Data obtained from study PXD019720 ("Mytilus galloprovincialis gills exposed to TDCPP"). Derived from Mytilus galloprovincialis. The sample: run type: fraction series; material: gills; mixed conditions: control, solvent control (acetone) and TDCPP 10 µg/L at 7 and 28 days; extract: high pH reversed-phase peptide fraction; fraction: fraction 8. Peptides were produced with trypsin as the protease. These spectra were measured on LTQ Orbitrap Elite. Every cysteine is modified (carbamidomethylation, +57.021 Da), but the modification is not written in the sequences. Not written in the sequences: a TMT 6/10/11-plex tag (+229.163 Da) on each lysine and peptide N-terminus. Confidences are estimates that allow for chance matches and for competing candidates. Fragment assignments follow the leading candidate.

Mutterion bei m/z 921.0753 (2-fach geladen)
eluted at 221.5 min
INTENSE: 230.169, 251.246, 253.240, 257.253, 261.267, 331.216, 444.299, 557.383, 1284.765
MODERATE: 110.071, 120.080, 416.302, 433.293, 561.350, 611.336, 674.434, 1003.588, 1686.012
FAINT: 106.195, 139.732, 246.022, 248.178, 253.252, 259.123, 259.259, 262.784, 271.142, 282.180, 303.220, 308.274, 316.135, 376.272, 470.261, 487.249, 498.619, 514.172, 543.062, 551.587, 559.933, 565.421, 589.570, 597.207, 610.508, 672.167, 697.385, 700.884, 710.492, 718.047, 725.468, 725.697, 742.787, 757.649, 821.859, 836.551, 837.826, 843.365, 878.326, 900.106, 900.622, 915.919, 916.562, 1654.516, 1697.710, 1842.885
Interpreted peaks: intact tag = 230.169 | internal LPA = 282.180 | a1 = 303.220 | b1 = 331.216 | y1 = 376.272 | a2 = 416.302 | y2 = 433.293 | b2 = 444.299 | b3 = 557.383 | y3 = 561.350 | internal PALSEL = 611.336 | y4 = 674.434 | b5 = 725.468 | y6 = 916.562 | y7 = 1003.588 | y10 = 1284.765
Ranked matches:
* TLLPALSELLQGK | 0.99
Modifications: only the fixed ones | Calculated monoisotopic mass: 1840.1439 Da | Precursor mass error: -4.3 ppm | Observed mass: 1840.136 Da | Residues the ladder does not order: P4-A5, E8-L9